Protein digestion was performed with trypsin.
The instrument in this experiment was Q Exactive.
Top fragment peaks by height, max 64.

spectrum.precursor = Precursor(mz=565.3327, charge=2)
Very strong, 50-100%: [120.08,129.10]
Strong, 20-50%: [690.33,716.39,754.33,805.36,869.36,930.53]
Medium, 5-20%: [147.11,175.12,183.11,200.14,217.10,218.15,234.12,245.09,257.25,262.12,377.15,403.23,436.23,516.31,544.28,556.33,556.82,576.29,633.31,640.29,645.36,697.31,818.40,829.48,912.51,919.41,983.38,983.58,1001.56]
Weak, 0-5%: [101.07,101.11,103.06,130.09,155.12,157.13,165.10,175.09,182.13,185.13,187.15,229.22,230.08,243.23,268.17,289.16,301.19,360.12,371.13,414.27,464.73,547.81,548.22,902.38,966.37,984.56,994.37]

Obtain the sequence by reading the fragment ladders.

The precursor ion (m/z 565.3327, charge 2+) has a neutral mass of 1128.651 Da.

y fragments, read from the C-terminus, starting with one water and one proton (19.018):
y1 147.11: +128.09 = K
y2 218.15: +71.04 = A
y4 403.23: +185.08 = a mass that would fit A + N, or G + Q
y5 516.31: +113.08 = L/I
y6 645.36: +129.05 = E
y7 716.39: +71.03 = A
y8 829.48: +113.09 = L/I
y9 930.53: +101.05 = T
y10 1001.56: +71.03 = A
Last y ion to MH+: 128.10 = K

Stepping through the b ions from the N-terminus, beginning from a proton (1.007):
b2 200.14: +199.13 = a mass that would fit A + K
b3 301.19: +101.05 = T
b4 414.27: +113.08 = L/I
b? 912.51: +498.24 = a stretch that the mass alone does not identify
From: last b ion; to: whole peptide (MH+ - H2O); difference: 199.14 = a mass that would fit A + K

Reading, N- to C-terminus: KATLAEL(185.08 Da)AK (unresolved stretches are given as masses). L is written for L/I.

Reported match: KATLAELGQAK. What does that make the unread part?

185.08 Da is GQ, whose residues add up to 185.080.
Calculated mass 1128.650 Da; observed 1128.651 Da.

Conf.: high
Fragment assignments: 101.07 -> Imm-Q, 101.11 -> a1, 129.10 -> y1-H2O, 130.09 -> y1-NH3, 147.11 -> y1, 182.13 -> b2-H2O, 183.11 -> b2-NH3, 200.14 -> b2, 218.15 -> y2, 301.19 -> b3, 403.23 -> y4, 414.27 -> b4, 516.31 -> y5, 556.33 -> parent-H2O++, 556.82 -> parent-NH3++, 645.36 -> y6, 716.39 -> y7, 829.48 -> y8, 912.51 -> b9, 930.53 -> y9, 1001.56 -> y10